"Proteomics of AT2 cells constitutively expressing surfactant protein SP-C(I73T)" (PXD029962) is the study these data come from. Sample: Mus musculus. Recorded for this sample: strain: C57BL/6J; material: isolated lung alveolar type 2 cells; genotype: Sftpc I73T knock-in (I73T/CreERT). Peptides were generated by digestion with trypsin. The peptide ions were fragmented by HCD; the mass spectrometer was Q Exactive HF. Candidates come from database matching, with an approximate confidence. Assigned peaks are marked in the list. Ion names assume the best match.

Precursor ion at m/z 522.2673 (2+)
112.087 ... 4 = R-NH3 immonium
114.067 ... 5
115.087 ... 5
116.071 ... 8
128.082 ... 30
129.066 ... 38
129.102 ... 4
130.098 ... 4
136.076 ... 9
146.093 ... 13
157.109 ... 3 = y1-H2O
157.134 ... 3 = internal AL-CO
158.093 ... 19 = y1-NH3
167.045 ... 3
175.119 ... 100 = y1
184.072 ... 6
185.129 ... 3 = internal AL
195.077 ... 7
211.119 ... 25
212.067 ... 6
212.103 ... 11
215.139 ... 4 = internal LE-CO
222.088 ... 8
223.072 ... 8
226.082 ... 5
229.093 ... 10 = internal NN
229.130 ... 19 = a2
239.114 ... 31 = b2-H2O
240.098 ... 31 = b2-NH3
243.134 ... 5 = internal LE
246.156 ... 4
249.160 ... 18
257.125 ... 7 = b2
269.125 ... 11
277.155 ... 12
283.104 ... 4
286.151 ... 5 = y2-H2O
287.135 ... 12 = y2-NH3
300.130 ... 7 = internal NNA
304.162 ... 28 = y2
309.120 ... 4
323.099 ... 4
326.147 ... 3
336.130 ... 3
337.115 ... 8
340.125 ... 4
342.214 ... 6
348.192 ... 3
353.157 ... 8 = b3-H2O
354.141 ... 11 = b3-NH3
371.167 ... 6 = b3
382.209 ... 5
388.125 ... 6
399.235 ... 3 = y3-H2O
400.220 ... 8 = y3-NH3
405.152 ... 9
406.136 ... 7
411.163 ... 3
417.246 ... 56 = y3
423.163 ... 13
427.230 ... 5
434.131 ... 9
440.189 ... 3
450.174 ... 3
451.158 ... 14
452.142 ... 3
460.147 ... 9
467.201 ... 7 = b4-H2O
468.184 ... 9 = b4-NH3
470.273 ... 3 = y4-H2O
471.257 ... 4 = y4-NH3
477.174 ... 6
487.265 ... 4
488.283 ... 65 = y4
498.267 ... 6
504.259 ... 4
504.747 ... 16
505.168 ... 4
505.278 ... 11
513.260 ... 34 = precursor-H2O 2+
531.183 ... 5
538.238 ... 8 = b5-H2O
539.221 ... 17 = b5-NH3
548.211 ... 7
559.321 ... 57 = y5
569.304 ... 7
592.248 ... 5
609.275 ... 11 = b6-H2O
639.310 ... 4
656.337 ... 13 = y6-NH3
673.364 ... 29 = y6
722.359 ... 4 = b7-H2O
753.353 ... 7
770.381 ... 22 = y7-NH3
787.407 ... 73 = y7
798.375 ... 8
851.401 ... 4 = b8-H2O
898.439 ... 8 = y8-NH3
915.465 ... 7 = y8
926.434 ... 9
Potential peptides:
* QQNNAALER | 0.99
Calculated mass: 1042.5156 Da | Mass error: +4.3 ppm | Explained intensity: 62% | Observed mass: 1042.520 Da | Residues the ladder does not order: none